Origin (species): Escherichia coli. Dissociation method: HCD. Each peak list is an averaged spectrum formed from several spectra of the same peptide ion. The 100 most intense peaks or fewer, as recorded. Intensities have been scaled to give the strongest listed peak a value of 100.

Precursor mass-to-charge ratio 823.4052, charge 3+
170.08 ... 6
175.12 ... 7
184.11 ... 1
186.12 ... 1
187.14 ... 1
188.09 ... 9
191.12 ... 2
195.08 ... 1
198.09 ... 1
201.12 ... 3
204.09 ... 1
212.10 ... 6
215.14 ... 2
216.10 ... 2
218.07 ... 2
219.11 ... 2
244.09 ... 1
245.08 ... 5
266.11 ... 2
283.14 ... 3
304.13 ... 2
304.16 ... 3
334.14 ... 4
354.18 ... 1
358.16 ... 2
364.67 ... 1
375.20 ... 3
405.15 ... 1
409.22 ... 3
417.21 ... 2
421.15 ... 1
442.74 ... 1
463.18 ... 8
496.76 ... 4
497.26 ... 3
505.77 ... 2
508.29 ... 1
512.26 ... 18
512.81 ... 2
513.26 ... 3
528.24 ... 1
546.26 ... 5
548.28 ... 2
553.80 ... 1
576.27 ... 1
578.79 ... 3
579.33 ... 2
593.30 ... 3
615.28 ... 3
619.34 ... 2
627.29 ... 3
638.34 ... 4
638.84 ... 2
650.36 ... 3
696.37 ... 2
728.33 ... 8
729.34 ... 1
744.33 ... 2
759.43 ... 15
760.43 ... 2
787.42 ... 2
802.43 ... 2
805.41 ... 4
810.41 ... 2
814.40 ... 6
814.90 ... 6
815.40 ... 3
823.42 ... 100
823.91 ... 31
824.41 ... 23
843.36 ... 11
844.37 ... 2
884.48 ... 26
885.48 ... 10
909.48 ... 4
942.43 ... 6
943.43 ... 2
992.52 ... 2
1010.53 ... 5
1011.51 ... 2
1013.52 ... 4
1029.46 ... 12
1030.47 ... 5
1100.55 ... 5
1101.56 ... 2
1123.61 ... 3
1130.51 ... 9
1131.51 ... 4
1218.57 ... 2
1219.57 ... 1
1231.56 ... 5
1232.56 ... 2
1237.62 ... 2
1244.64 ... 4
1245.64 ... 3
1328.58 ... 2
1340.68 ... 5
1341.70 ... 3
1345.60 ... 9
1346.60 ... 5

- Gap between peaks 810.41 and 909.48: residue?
  Here the gap is 99.07, a match for valine (V) with its residue mass of 99.07.

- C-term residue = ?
  The residue is arginine (R).

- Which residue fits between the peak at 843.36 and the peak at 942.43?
  Gap: 99.07 | Match: valine (V) | Residue mass: 99.07

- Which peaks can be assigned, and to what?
  175.12 (y(1) +R), 304.16 (y(2) +E), 375.20 (y(3) +A), 512.26 (y(4) +H), 627.29 (y(5) +N(deam)), 728.33 (y(6) +T), 364.67 (y(6)²⁺), 843.36 (y(7) +D), 942.43 (y(8) +V), 1029.46 (y(9) +S), 1130.51 (y(10) +T), 1231.56 (y(11) +T), 1345.60 (y(12) +N), 212.10 (b(2) +NP), 283.14 (b(3) +A), 354.18 (b(4) +A), 696.37 (b(7) +DKV), 810.41 (b(8) +N), 909.48 (b(9) +V), 1010.53 (b(10) +T), 505.77 (b(10)²⁺), 1123.61 (b(11) +I), 619.34 (b(12)²⁺ +N), 1328.58 (y(12)-NH3), 195.08 (b(2)-NH3), 266.11 (b(3)-NH3), 992.52 (b(10)-H2O), 496.76 (b(10)-H2O²⁺), 553.80 (b(11)-NH3²⁺), 184.11 (a(2)), 187.14 (internal TI-CO), 198.09 (internal NT-H2O), 201.12 (internal VT), 215.14 (internal TI), 216.10 (internal NT), 497.26 (b(10)-H2O²⁺+i), 513.26 (y(4)+i), 729.34 (y(6)+i), 844.37 (y(7)+i), 943.43 (y(8)+i), 1030.47 (y(9)+i), 1131.51 (y(10)+i), 1232.56 (y(11)+i), 1346.60 (y(12)+i)

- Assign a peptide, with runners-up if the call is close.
  NPAADKVNVTINTTSVDTN(deam)HAER
P(correct): 0.99

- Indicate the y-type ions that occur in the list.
  y1, y2, y3, y4, y5, y6, y7, y8, y9, y10, y11 and y12.

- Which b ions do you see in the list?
  b2, b3, b4, b7, b8, b9, b10, b11 and b12.

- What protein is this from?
  Protein YceI (yceI, P0A8X2), residues 65 to 87.

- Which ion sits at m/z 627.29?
  It is y(5) at m/z 627.29: the last 5 residues (NHAER), charge 1+.